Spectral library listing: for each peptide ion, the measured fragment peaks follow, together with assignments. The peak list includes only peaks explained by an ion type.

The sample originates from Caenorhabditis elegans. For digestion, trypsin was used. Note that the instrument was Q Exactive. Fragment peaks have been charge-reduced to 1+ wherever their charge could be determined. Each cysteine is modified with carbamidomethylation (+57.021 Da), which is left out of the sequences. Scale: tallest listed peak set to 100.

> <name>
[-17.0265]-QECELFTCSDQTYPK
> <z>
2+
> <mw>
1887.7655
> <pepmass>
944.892
> 147.113 14 y1
> 244.165 58 y2
> 401.113 45 b3
> 407.230 17 y3
> 530.158 100 b4
> 541.236 16 y9-H2O 2+
> 643.235 11 b5
> 998.426 24 y8
> 1099.473 55 y9
> 1246.551 54 y10
Match confidence: 99%